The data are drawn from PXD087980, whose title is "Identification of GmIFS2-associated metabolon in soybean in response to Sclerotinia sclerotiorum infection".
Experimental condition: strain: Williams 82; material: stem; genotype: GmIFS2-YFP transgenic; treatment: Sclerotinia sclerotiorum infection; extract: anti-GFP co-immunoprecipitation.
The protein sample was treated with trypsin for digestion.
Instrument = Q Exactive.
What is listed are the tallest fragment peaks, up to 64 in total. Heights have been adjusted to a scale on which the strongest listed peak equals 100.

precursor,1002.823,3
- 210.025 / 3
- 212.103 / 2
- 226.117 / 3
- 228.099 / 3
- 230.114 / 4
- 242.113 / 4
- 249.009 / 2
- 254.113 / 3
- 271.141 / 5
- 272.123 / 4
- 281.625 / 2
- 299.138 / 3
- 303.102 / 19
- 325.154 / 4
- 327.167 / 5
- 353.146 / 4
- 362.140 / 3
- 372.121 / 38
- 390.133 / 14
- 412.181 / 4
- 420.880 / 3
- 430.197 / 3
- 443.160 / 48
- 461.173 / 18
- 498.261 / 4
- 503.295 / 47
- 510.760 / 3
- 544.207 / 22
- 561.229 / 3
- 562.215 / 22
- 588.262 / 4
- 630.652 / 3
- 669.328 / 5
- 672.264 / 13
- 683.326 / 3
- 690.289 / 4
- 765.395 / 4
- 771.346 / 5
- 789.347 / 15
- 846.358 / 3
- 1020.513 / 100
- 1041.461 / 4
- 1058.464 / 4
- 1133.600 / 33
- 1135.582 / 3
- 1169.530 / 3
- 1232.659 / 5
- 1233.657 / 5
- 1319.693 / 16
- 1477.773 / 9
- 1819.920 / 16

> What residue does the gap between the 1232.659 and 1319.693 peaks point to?
The residue mass of serine (S) is 87.032, which matches the gap of 87.034.

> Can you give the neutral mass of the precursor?
3005.447 Da [(m/z − 1.00728) × 3].

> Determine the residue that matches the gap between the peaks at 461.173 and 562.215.
The residue mass of threonine (T) is 101.048, which matches the gap of 101.042.

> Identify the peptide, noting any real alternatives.
[+42.0106]-MESATQVGAAAQPSSASASVIPSAFDGTLGR - very strong

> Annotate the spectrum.
212.103 (int. TQ-H2O), 226.117 (int. QP), 230.114 (int. TQ), 254.113 (int. PSS-H2O), 271.141 (int. AAQ), 272.123 (int. PSS), 303.102 (b2), 362.140 (a3), 372.121 (b3-H2O), 390.133 (b3), 430.197 (int. PSSAS), 443.160 (b4-H2O), 461.173 (b4), 503.295 (y5), 510.760 (y10²⁺), 544.207 (b5-H2O), 562.215 (b5), 672.264 (b6-H2O), 690.289 (b6), 765.395 (y7), 771.346 (b7-H2O), 789.347 (b7), 846.358 (b8), 1020.513 (y10), 1041.461 (b11-H2O), 1133.600 (y11), 1169.530 (b12-H2O), 1232.659 (y12), 1233.657 (y12 iso1), 1319.693 (y13), 1477.773 (y15), 1819.920 (y19)

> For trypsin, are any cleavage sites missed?
There are none.

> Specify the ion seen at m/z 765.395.
Identity of m/z 765.395: y7 - the last 7 residues (FDGTLGR), charge 1+.